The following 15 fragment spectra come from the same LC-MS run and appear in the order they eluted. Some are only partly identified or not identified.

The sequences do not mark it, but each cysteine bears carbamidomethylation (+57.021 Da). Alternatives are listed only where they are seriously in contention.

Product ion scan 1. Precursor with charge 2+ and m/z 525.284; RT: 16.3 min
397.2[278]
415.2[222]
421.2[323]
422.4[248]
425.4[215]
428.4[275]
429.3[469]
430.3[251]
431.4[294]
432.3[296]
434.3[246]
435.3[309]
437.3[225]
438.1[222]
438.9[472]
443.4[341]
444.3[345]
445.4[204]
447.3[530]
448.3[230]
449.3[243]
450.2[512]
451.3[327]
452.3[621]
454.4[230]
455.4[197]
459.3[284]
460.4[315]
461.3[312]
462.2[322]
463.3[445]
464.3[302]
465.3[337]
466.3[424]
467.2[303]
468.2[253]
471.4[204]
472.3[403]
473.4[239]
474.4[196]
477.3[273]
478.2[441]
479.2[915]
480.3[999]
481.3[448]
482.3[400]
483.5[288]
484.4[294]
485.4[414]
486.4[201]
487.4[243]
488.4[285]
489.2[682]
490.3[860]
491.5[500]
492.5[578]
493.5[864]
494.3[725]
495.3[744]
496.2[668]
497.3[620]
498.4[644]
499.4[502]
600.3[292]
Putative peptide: GVHRPNQNK
Match confidence: 25%
Fragment matches:
397.2[278] <?>
415.2[222] <?>
421.2[323] <?>
422.4[248] <?>
425.4[215] <?>
428.4[275] <?>
429.3[469] <?>
430.3[251] <?>
431.4[294] <?>
432.3[296] <b4-H2O+>
434.3[246] <?>
435.3[309] <?>
437.3[225] <?>
438.1[222] <?>
438.9[472] <?>
443.4[341] <?>
444.3[345] <?>
445.4[204] <?>
447.3[530] <?>
448.3[230] <?>
449.3[243] <?>
450.2[512] <b4+>
451.3[327] <?>
452.3[621] <?>
454.4[230] <?>
455.4[197] <?>
459.3[284] <?>
460.4[315] <?>
461.3[312] <?>
462.2[322] <?>
463.3[445] <?>
464.3[302] <?>
465.3[337] <?>
466.3[424] <?>
467.2[303] <?>
468.2[253] <?>
471.4[204] <?>
472.3[403] <?>
473.4[239] <?>
474.4[196] <?>
477.3[273] <?>
478.2[441] <?>
479.2[915] <?>
480.3[999] <?>
481.3[448] <?>
482.3[400] <?>
483.5[288] <?>
484.4[294] <?>
485.4[414] <?>
486.4[201] <?>
487.4[243] <?>
488.4[285] <?>
489.2[682] <?>
490.3[860] <?>
491.5[500] <?>
492.5[578] <?>
493.5[864] <?>
494.3[725] <?>
495.3[744] <?>
496.2[668] <?>
497.3[620] <?>
498.4[644] <?>
499.4[502] <?>
600.3[292] <y5+>

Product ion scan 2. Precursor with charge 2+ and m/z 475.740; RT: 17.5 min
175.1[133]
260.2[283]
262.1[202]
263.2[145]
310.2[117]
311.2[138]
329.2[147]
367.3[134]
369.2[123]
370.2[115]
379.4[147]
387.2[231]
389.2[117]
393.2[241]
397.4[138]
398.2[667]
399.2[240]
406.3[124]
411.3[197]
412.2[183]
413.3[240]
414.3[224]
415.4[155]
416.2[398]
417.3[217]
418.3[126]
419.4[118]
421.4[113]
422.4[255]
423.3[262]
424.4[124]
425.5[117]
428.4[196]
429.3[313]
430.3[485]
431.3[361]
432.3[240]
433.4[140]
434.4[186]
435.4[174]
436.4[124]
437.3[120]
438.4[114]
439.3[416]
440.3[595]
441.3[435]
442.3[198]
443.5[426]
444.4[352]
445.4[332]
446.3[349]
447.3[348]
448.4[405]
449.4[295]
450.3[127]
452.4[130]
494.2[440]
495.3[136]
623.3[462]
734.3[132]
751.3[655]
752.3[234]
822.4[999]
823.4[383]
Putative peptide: KAQETMSR
Match confidence: 99%
PTMs: none; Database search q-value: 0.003; Order not shown by the fragments: none
Fragment matches:
175.1[133] <y1+>
260.2[283] <?>
262.1[202] <y2+>
263.2[145] <?>
310.2[117] <b3-H2O+>
311.2[138] <b3-NH3+>
329.2[147] <?>
367.3[134] <?>
369.2[123] <?>
370.2[115] <?>
379.4[147] <?>
387.2[231] <?>
389.2[117] <?>
393.2[241] <y3+>
397.4[138] <?>
398.2[667] <?>
399.2[240] <?>
406.3[124] <?>
411.3[197] <?>
412.2[183] <?>
413.3[240] <?>
414.3[224] <?>
415.4[155] <?>
416.2[398] <?>
417.3[217] <?>
418.3[126] <?>
419.4[118] <?>
421.4[113] <?>
422.4[255] <?>
423.3[262] <?>
424.4[124] <?>
425.5[117] <?>
428.4[196] <?>
429.3[313] <?>
430.3[485] <?>
431.3[361] <?>
432.3[240] <?>
433.4[140] <?>
434.4[186] <?>
435.4[174] <?>
436.4[124] <?>
437.3[120] <?>
438.4[114] <?>
439.3[416] <?>
440.3[595] <?>
441.3[435] <?>
442.3[198] <?>
443.5[426] <?>
444.4[352] <?>
445.4[332] <?>
446.3[349] <?>
447.3[348] <?>
448.4[405] <?>
449.4[295] <?>
450.3[127] <?>
452.4[130] <?>
494.2[440] <y4+>
495.3[136] <y4+ isotope>
623.3[462] <y5+>
734.3[132] <y6-NH3+>
751.3[655] <y6+>
752.3[234] <y6+ isotope>
822.4[999] <y7+>
823.4[383] <y7+ isotope>

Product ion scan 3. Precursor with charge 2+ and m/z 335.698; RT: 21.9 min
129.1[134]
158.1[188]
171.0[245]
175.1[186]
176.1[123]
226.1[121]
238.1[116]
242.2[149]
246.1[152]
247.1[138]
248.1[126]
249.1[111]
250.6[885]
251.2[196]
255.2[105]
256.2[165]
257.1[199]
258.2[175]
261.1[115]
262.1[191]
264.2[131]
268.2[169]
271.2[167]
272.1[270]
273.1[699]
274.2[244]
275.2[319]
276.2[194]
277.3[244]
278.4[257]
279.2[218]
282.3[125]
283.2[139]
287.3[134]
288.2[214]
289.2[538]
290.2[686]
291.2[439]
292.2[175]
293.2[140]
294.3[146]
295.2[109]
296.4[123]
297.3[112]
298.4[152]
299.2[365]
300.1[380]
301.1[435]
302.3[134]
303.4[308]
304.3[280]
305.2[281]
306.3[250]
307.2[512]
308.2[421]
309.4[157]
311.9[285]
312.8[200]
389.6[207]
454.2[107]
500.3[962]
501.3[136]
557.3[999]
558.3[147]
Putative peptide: no peptide assigned

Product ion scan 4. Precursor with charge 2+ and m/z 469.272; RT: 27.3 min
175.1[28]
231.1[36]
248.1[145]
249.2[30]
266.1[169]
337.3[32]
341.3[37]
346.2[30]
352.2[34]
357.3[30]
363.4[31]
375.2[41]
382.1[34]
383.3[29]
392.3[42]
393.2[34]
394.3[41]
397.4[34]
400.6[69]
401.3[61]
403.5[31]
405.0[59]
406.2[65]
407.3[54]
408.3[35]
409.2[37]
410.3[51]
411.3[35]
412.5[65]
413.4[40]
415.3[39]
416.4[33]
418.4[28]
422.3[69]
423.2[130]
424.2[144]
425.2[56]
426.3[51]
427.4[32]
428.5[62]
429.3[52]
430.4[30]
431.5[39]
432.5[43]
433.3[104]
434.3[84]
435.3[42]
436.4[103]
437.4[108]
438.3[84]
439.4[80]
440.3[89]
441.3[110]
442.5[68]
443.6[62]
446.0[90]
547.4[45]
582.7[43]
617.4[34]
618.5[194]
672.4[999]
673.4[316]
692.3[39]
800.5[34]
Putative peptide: HKPLWTR
Match confidence: 25%
Fragment matches:
175.1[28] <y1+>
231.1[36] <?>
248.1[145] <b2-H2O+>
249.2[30] <?>
266.1[169] <b2+>
337.3[32] <?>
341.3[37] <?>
346.2[30] <b3-NH3+>
352.2[34] <?>
357.3[30] <?>
363.4[31] <b3+>
375.2[41] <?>
382.1[34] <?>
383.3[29] <?>
392.3[42] <?>
393.2[34] <?>
394.3[41] <?>
397.4[34] <?>
400.6[69] <?>
401.3[61] <?>
403.5[31] <?>
405.0[59] <?>
406.2[65] <?>
407.3[54] <?>
408.3[35] <?>
409.2[37] <?>
410.3[51] <?>
411.3[35] <?>
412.5[65] <?>
413.4[40] <?>
415.3[39] <?>
416.4[33] <?>
418.4[28] <?>
422.3[69] <?>
423.2[130] <?>
424.2[144] <?>
425.2[56] <?>
426.3[51] <?>
427.4[32] <?>
428.5[62] <?>
429.3[52] <?>
430.4[30] <?>
431.5[39] <?>
432.5[43] <?>
433.3[104] <?>
434.3[84] <?>
435.3[42] <?>
436.4[103] <?>
437.4[108] <?>
438.3[84] <?>
439.4[80] <?>
440.3[89] <?>
441.3[110] <?>
442.5[68] <?>
443.6[62] <?>
446.0[90] <?>
547.4[45] <?>
582.7[43] <?>
617.4[34] <?>
618.5[194] <?>
672.4[999] <y5+>
673.4[316] <y5+ isotope>
692.3[39] <?>
800.5[34] <y6+>

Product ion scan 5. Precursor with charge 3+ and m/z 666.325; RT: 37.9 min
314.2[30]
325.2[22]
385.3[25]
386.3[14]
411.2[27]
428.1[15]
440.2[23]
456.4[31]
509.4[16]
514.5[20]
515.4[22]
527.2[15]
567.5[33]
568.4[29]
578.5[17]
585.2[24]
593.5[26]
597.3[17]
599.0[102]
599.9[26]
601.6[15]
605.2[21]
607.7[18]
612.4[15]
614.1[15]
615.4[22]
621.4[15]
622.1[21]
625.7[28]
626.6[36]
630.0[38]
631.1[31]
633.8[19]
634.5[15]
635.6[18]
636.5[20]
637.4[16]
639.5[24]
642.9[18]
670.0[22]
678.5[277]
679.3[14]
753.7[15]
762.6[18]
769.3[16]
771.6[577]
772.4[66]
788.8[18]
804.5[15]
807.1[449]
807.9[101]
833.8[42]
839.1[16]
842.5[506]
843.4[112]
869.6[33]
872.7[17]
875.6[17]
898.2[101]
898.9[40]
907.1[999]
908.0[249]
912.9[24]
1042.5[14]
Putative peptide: unassigned

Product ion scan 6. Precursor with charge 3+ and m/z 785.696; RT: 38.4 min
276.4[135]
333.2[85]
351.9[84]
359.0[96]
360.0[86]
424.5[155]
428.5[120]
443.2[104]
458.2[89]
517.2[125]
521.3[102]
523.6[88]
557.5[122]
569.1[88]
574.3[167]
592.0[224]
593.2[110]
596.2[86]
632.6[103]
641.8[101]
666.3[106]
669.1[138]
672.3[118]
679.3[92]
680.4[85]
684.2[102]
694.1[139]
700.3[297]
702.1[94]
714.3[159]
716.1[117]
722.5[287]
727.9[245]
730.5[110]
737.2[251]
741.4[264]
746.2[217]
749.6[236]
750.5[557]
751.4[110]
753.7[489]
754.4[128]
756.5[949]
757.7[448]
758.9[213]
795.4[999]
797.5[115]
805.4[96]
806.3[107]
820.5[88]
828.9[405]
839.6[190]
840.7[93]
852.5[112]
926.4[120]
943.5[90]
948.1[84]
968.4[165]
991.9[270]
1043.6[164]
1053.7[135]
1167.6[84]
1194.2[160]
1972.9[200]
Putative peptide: no confident match

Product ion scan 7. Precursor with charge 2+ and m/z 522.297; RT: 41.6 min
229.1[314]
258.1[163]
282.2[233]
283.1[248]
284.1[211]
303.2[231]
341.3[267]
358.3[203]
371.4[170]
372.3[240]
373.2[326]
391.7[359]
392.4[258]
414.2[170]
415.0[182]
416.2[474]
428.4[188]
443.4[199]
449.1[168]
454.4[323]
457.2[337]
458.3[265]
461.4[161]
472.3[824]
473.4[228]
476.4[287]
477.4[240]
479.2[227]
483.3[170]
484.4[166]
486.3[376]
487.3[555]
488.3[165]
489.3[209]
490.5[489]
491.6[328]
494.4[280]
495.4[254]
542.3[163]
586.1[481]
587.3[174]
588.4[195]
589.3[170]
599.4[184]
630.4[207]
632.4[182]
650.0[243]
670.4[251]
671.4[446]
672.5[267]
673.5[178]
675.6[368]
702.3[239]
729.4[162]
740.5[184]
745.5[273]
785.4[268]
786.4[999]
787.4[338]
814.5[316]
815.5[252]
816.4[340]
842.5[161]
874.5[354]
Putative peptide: unidentified

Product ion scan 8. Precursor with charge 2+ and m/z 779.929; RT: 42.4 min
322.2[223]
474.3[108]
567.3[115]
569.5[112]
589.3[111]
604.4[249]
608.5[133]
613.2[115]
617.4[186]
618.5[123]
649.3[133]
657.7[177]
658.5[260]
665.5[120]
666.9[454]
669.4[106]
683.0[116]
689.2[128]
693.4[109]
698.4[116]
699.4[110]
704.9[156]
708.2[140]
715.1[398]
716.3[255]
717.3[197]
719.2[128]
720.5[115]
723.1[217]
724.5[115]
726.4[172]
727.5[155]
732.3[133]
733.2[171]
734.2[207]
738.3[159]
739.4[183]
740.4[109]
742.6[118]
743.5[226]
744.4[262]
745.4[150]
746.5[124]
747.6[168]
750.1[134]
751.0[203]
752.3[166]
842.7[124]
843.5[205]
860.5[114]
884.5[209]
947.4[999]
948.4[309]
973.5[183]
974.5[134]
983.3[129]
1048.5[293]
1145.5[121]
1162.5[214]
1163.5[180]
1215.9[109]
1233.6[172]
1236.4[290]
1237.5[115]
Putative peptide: no peptide assigned

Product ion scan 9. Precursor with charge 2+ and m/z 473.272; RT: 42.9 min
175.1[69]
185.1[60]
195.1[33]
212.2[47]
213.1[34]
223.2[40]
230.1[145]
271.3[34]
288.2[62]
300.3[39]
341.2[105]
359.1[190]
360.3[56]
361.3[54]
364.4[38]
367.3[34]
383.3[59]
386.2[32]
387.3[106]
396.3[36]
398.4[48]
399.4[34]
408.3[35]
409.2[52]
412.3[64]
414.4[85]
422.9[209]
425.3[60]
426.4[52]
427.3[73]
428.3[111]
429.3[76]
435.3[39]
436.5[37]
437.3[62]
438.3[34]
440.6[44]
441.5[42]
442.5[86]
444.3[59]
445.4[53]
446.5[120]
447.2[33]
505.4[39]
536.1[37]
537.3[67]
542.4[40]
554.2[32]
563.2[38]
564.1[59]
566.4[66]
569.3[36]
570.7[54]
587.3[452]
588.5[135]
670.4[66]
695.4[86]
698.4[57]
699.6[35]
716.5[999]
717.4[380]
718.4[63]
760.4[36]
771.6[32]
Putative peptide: unassigned

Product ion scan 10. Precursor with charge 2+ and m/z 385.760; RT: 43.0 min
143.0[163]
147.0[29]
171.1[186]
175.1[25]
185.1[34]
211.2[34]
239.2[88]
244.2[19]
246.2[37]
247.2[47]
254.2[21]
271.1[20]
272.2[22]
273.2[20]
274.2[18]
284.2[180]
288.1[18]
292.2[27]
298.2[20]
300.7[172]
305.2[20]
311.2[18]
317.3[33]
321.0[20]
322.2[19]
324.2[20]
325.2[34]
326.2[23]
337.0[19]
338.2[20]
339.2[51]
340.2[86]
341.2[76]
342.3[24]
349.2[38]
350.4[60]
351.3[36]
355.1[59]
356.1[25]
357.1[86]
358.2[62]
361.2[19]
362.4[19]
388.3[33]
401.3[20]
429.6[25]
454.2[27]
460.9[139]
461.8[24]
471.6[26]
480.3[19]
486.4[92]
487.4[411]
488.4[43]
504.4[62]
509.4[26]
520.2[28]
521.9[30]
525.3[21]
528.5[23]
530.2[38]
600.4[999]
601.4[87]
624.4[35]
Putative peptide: GLLVAAVK
Match confidence: 95%
PTMs: none; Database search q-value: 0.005; Order not shown by the fragments: none
Fragment matches:
143.0[163] <a2+>
147.0[29] <y1+>
171.1[186] <b2+>
175.1[25] <?>
185.1[34] <?>
211.2[34] <?>
239.2[88] <?>
244.2[19] <?>
246.2[37] <y2+>
247.2[47] <?>
254.2[21] <?>
271.1[20] <?>
272.2[22] <?>
273.2[20] <?>
274.2[18] <?>
284.2[180] <b3+>
288.1[18] <?>
292.2[27] <?>
298.2[20] <?>
300.7[172] <y6++>
305.2[20] <?>
311.2[18] <?>
317.3[33] <y3+>
321.0[20] <?>
322.2[19] <?>
324.2[20] <?>
325.2[34] <?>
326.2[23] <?>
337.0[19] <?>
338.2[20] <?>
339.2[51] <?>
340.2[86] <?>
341.2[76] <?>
342.3[24] <?>
349.2[38] <?>
350.4[60] <?>
351.3[36] <?>
355.1[59] <?>
356.1[25] <?>
357.1[86] <y7++>
358.2[62] <?>
361.2[19] <?>
362.4[19] <?>
388.3[33] <y4+>
401.3[20] <?>
429.6[25] <?>
454.2[27] <b5+>
460.9[139] <?>
461.8[24] <?>
471.6[26] <?>
480.3[19] <?>
486.4[92] <?>
487.4[411] <y5+>
488.4[43] <y5+ isotope>
504.4[62] <?>
509.4[26] <?>
520.2[28] <?>
521.9[30] <?>
525.3[21] <b6+>
528.5[23] <?>
530.2[38] <?>
600.4[999] <y6+>
601.4[87] <y6+ isotope>
624.4[35] <b7+>

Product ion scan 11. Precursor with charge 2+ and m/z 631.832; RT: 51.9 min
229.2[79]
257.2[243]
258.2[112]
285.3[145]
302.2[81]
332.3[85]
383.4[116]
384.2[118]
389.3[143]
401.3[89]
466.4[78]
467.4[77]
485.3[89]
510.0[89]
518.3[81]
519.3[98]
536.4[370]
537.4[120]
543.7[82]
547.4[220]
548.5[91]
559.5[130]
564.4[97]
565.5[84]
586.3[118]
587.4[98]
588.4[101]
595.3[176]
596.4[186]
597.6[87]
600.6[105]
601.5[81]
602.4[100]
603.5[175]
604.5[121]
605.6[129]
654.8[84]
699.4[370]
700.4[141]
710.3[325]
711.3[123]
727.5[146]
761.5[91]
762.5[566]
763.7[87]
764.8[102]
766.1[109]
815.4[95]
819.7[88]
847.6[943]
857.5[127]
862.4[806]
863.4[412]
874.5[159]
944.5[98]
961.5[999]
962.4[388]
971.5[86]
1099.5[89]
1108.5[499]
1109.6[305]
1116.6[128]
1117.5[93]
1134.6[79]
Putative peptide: unassigned

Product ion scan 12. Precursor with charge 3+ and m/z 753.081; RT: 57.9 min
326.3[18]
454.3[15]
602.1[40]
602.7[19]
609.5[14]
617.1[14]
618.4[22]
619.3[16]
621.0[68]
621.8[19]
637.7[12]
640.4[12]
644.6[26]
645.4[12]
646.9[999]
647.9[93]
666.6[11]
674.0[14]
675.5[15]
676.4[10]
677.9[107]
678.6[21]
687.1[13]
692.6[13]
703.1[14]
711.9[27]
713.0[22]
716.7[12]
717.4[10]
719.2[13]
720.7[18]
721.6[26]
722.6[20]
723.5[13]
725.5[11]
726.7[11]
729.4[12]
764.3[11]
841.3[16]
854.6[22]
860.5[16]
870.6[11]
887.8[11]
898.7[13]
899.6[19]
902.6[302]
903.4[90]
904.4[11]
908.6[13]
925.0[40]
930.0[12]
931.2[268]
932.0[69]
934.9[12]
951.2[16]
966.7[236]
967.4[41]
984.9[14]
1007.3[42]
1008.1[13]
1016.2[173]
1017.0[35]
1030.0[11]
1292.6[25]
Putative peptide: ILVAGPPSM(ox)LAEVAGDKVFAAGK
Match confidence: 60%
Fragment matches:
326.3[18] <?>
454.3[15] <?>
602.1[40] <y18+++>
602.7[19] <?>
609.5[14] <?>
617.1[14] <?>
618.4[22] <?>
619.3[16] <?>
621.0[68] <y19+++>
621.8[19] <?>
637.7[12] <?>
640.4[12] <?>
644.6[26] <?>
645.4[12] <?>
646.9[999] <?>
647.9[93] <?>
666.6[11] <?>
674.0[14] <?>
675.5[15] <?>
676.4[10] <?>
677.9[107] <y21+++>
678.6[21] <?>
687.1[13] <?>
692.6[13] <?>
703.1[14] <?>
711.9[27] <b15++>
713.0[22] <?>
716.7[12] <?>
717.4[10] <?>
719.2[13] <?>
720.7[18] <?>
721.6[26] <?>
722.6[20] <?>
723.5[13] <?>
725.5[11] <?>
726.7[11] <?>
729.4[12] <?>
764.3[11] <?>
841.3[16] <?>
854.6[22] <?>
860.5[16] <?>
870.6[11] <?>
887.8[11] <?>
898.7[13] <?>
899.6[19] <?>
902.6[302] <y18++>
903.4[90] <?>
904.4[11] <?>
908.6[13] <?>
925.0[40] <?>
930.0[12] <?>
931.2[268] <y19++>
932.0[69] <?>
934.9[12] <?>
951.2[16] <?>
966.7[236] <y20++>
967.4[41] <?>
984.9[14] <?>
1007.3[42] <y21-H2O++>
1008.1[13] <?>
1016.2[173] <y21++>
1017.0[35] <?>
1030.0[11] <?>
1292.6[25] <?>

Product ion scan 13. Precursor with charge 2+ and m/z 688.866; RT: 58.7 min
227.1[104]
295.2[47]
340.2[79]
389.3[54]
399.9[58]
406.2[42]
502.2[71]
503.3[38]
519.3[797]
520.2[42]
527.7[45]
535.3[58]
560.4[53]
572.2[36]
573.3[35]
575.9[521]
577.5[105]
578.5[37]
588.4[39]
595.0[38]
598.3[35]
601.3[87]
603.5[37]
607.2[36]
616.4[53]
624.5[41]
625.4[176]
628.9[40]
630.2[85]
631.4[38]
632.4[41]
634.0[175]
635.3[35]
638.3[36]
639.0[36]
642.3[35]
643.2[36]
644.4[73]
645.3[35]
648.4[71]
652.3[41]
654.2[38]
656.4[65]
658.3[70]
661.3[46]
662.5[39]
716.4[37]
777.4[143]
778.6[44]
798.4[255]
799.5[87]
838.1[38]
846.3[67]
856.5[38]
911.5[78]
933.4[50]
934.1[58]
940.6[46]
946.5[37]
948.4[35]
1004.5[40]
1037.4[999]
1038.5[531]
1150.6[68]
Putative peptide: LLIPYELEACR
Match confidence: 99%
PTMs: only the fixed ones; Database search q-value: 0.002; Order not shown by the fragments: A9-R11
Fragment matches:
227.1[104] <b2+>
295.2[47] <?>
340.2[79] <b3+>
389.3[54] <?>
399.9[58] <?>
406.2[42] <y3+>
502.2[71] <?>
503.3[38] <?>
519.3[797] <y8++>
520.2[42] <?>
527.7[45] <?>
535.3[58] <y4+>
560.4[53] <?>
572.2[36] <?>
573.3[35] <?>
575.9[521] <y9++>
577.5[105] <?>
578.5[37] <?>
588.4[39] <?>
595.0[38] <?>
598.3[35] <?>
601.3[87] <?>
603.5[37] <?>
607.2[36] <?>
616.4[53] <?>
624.5[41] <?>
625.4[176] <?>
628.9[40] <?>
630.2[85] <y5-H2O+>
631.4[38] <?>
632.4[41] <?>
634.0[175] <?>
635.3[35] <?>
638.3[36] <?>
639.0[36] <?>
642.3[35] <?>
643.2[36] <?>
644.4[73] <?>
645.3[35] <?>
648.4[71] <y5+>
652.3[41] <?>
654.2[38] <?>
656.4[65] <?>
658.3[70] <?>
661.3[46] <?>
662.5[39] <?>
716.4[37] <?>
777.4[143] <y6+>
778.6[44] <?>
798.4[255] <?>
799.5[87] <?>
838.1[38] <?>
846.3[67] <?>
856.5[38] <?>
911.5[78] <?>
933.4[50] <?>
934.1[58] <?>
940.6[46] <y7+>
946.5[37] <?>
948.4[35] <?>
1004.5[40] <?>
1037.4[999] <y8+>
1038.5[531] <y8+ isotope>
1150.6[68] <y9+>

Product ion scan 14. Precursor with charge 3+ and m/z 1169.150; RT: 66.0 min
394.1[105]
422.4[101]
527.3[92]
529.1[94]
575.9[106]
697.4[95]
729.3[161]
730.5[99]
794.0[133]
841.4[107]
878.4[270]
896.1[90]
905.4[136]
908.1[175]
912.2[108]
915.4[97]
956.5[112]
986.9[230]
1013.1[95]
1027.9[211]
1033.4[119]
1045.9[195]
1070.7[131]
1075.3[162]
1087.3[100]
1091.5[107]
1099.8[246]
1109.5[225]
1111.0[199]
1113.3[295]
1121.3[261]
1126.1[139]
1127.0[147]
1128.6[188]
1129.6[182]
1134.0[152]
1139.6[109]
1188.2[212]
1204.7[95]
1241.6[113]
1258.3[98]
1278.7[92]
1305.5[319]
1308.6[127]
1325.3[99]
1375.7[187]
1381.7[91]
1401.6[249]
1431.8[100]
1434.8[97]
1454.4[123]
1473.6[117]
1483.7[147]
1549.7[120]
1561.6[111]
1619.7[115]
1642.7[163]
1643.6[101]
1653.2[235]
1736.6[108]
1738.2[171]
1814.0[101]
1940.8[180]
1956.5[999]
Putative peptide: unassigned

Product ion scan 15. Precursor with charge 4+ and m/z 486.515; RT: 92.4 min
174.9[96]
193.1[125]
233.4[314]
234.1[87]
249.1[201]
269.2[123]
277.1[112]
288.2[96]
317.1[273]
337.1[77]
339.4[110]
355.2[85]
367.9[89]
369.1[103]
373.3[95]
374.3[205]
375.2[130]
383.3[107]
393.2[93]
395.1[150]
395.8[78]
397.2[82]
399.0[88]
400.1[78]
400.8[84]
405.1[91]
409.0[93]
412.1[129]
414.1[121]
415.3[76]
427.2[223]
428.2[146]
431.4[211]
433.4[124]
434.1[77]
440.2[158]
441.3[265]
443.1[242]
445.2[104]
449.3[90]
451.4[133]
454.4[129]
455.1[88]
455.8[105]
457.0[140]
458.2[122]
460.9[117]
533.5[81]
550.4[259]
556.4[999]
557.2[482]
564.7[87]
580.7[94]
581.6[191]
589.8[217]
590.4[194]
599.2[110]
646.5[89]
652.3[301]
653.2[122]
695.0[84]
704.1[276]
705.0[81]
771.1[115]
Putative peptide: unidentified

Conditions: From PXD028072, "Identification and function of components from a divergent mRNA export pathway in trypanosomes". Derived from Trypanosoma cruzi Dm28c. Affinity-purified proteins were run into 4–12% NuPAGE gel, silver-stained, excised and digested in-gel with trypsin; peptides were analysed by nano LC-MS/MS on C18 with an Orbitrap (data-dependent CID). The sample: strain: Dm28c; genotype: wild type. The digesting enzyme was trypsin. MS instrument: LTQ Orbitrap XL ETD. Low-resolution MS/MS; allow 0.5 m/z on fragment masses.